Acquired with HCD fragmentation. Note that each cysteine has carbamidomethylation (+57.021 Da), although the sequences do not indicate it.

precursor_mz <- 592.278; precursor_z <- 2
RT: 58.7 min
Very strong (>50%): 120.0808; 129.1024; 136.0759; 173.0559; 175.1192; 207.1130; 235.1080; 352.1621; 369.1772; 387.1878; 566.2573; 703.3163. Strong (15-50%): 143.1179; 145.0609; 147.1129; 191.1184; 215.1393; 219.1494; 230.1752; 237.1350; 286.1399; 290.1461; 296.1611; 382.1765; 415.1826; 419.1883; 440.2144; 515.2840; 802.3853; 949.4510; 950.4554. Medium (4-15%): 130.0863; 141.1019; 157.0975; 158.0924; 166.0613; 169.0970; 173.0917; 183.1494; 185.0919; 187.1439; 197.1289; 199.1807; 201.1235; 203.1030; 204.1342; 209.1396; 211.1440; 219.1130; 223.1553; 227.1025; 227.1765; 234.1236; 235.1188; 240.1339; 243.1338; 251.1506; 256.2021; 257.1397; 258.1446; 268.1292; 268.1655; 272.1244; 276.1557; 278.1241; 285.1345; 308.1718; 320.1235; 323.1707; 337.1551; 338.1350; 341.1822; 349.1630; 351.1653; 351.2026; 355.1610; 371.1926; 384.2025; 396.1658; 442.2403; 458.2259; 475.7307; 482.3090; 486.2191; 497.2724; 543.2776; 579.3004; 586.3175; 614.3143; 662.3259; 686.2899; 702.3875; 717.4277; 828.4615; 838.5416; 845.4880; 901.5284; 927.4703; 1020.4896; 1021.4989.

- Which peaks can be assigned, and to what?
  120.0808 (immonium F), 136.0759 (immonium Y), 158.0924 (y1-NH3), 175.1192 (y1), 207.1130 (a2), 235.1080 (b2), 290.1461 (y2), 352.1621 (y5 2+), 382.1765 (b3), 384.2025 (internal-FVH), 419.1883 (y3), 566.2573 (y4), 686.2899 (y5-NH3), 703.3163 (y5), 802.3853 (y6), 949.4510 (y7), 1020.4896 (y8), 1021.4989 (y8 isotope)

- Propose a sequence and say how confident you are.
  YAFVHFEDR (prob. 99%)

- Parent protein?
  Heterogeneous nuclear ribonucleoprotein R (HNRNPR, O43390), residues 376 to 384.